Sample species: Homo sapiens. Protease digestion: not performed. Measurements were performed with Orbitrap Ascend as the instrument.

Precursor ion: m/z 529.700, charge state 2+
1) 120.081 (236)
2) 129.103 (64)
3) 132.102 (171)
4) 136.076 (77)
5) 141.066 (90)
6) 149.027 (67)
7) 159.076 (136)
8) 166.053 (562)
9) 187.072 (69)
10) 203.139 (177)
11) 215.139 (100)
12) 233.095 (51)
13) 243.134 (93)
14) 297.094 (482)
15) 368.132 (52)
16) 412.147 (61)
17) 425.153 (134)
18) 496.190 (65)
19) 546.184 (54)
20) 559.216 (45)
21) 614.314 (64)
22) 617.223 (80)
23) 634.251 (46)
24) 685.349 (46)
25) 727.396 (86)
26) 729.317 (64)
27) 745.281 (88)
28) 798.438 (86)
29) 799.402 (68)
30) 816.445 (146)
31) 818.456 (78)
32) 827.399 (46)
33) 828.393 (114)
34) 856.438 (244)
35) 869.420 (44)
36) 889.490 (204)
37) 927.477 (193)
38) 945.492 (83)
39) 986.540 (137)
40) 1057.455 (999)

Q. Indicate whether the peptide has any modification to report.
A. Yes. Mods: oxidation on M10.

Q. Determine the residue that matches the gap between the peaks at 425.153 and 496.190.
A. That is a gap of 71.037, so it matches alanine (A) (residue mass 71.037).

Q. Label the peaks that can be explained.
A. 166.053 y1 +M[+15.9949]; 297.094 y2 +M; 368.132 y3 +A; 425.153 y4 +G; 496.190 y5 +A; 187.072 b2 +GE; 634.251 b6; 233.095 y2-CH4SO; 546.184 b5-NH3; 617.223 b6-NH3; 745.281 b8-NH3; 159.076 a2; 120.081 imm(F)

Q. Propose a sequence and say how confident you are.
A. GEFDNAGAMM[+15.9949] (confidence 0.99)

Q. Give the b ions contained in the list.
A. b2 and b6.

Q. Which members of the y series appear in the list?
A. y1, y2, y3, y4 and y5.

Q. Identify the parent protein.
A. Serine/threonine-protein phosphatase PP1-alpha catalytic subunit (PPP1CA, P62136), residues 274 to 283 (other genes whose proteins hold it: 1).